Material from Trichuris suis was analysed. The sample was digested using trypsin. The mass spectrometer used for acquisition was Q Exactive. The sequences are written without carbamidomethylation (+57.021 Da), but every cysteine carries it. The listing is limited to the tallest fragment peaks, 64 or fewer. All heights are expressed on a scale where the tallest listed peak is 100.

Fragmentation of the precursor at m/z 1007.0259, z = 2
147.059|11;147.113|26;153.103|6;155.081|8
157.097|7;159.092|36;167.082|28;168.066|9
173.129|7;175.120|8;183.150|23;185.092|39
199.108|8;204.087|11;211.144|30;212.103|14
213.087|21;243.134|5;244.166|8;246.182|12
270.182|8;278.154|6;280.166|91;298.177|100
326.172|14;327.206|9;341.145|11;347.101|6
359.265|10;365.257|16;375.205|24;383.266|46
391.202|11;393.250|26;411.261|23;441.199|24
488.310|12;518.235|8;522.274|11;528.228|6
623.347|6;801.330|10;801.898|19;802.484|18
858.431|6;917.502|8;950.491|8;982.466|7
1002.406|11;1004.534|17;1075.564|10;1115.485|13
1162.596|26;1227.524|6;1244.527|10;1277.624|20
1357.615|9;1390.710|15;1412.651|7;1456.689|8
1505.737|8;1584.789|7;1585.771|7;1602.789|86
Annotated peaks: 147.113: y1+ | 157.097: internal PS-CO | 167.082: internal PS-H2O | 183.150: a2+ | 185.092: internal PS | 211.144: b2+ | 213.087: internal PD | 243.134: internal IE | 246.182: y2+ | 270.182: a3+ | 280.166: b3-H2O+ | 298.177: b3+ | 326.172: internal IPD | 359.265: y3+ | 383.266: a4+ | 393.250: b4-H2O+ | 411.261: b4+ | 441.199: internal PDLD | 488.310: y4+ | 528.228: internal PDLDS | 623.347: b6+ | 801.898: y15++ | 858.431: y16++ | 917.502: y8+ | 950.491: y18++ | 1004.534: y9+ | 1075.564: y10+ | 1162.596: y11+ | 1277.624: y12+ | 1390.710: y13+ | 1412.651: b14+ | 1505.737: y14+ | 1584.789: y15-H2O+ | 1585.771: y15-NH3+ | 1602.789: y15+
Shortlist:
  IPSIPDLDSASDSNIELVK - very high, 99%
Mods: none
Mass error: +2.9 ppm
Backbone bonds with an ion: 16 of 18
Observed mass: 2012.037 Da